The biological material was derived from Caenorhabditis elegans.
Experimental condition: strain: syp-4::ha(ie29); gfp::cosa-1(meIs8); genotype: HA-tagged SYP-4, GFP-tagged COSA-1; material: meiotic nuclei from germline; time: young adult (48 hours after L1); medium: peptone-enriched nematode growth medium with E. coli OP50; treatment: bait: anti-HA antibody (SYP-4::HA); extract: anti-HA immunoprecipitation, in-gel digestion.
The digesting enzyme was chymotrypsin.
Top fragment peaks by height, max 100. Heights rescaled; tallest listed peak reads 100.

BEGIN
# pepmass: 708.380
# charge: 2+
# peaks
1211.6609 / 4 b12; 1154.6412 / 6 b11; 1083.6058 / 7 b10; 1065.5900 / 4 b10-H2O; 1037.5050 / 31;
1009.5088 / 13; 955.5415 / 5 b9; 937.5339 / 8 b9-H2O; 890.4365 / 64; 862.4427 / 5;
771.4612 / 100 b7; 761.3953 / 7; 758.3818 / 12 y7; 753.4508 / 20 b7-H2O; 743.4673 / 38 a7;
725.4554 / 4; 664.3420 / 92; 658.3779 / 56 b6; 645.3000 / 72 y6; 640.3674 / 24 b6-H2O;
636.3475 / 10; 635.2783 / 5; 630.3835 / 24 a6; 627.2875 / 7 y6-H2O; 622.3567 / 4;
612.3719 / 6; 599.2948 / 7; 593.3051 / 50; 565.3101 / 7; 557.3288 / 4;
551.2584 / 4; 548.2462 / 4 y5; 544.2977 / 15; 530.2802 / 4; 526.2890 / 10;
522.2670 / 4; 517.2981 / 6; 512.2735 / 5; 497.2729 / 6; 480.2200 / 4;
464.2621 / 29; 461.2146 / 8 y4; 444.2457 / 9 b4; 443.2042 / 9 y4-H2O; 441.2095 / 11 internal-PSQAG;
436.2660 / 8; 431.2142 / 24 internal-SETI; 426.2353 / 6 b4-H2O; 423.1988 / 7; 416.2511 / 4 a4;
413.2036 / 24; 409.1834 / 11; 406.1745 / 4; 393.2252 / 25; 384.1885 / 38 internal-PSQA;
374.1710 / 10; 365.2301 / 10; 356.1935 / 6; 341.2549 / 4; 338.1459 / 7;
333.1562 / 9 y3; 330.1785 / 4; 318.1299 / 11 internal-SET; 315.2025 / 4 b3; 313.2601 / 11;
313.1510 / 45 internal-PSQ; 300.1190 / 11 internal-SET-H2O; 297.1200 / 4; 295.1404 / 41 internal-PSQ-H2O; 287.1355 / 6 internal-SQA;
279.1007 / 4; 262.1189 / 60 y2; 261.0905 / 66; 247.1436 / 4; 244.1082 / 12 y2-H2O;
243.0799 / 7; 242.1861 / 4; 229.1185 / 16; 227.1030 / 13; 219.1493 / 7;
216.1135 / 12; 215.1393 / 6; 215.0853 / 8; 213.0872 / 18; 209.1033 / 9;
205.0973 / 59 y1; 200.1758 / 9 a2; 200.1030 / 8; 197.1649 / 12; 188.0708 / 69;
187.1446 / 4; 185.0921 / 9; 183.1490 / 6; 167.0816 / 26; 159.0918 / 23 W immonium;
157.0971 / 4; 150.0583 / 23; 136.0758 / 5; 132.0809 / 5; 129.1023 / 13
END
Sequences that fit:
  KVSETIIPSQAGW (almost certain, 99%)
Calculated monoisotopic mass: 1414.7456 Da
Matched intensity: 47%
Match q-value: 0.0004
Protein: Protein unc-87 (unc-87, P37806)
Organism: Caenorhabditis elegans
Neutral mass: 1414.745 Da
Cleavage: one end was not made by the enzyme
Order not fixed by the main ion series: K1-S3, T5-I6